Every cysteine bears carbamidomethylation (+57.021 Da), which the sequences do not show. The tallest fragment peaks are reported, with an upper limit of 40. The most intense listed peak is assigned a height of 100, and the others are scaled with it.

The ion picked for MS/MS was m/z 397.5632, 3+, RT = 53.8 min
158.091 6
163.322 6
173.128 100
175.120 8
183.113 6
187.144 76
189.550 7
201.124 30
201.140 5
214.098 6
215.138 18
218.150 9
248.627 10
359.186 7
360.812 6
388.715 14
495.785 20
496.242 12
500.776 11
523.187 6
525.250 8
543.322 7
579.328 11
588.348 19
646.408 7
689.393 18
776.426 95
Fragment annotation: 173.128 a(2); 183.113 b(2)-H2O; 187.144 LT-CO internal; 201.124 b(2); 215.138 LT internal; 388.715 y(7)++; 495.785 y(9)++; 543.322 y(10)-H2O++; 588.348 y(5); 689.393 y(6); 776.426 y(7)
Interpretation: SLTISTGLRDK
Certainty: 90%
Modified residues: none; Formula: C50H91N15O18; Monoisotopic mass: 1189.6667 Da; Precursor mass error: +0.9 ppm; Explained intensity: 76%; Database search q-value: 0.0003; Source protein: Uncharacterized protein aq_1545 (aq_1545, O67499); Taxon: Aquifex aeolicus; Residues the ladder does not order: S1-L2, T3-I4, G7-K11

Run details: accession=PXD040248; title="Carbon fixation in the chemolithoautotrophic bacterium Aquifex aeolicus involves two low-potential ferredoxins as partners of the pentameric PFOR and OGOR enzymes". The sample originates from Aquifex aeolicus. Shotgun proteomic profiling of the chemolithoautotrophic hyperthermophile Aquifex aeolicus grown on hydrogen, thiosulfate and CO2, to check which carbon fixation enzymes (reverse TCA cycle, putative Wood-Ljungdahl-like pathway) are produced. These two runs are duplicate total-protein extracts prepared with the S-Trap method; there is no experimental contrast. Sample details: strain: VF5; material: cells; medium: SME mineral medium with H2/CO2 and thiosulfate; time: late exponential phase; extract: soluble fraction. The sample was digested using trypsin. Mass spectrometer Q Exactive, fragmentation HCD.